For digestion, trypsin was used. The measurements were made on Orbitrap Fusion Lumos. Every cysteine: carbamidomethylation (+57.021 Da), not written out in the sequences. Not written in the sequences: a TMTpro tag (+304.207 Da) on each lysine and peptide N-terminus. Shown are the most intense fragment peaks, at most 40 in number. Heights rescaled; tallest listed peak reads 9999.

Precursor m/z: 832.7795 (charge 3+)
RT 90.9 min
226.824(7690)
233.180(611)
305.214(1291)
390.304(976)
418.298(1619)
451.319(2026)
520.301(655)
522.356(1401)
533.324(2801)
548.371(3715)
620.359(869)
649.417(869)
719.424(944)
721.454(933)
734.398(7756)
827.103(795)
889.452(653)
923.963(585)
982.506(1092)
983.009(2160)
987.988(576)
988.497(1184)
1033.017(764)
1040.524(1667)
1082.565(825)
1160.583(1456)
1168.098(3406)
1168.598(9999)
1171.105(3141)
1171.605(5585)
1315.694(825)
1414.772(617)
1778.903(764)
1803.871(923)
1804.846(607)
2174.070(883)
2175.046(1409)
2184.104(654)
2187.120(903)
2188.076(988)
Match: IDSVSFEVMEQALAQAK, carrying a sodium ion in place of a proton (+21.982 Da) at an undetermined site
ID confidence: good
Labelled peaks: y1 (451.319), y2 (522.356), y4 (721.454), y9 (1315.694), y10 (1414.772), y13^2 (889.452), y15^2 (982.506), b1 (418.298), b2 (533.324), b3 (620.359), b4 (719.424), b7 (1082.565), a1 (390.304), parent-17^3 (827.103), whole tag (305.214), y15^2 isotope (983.009)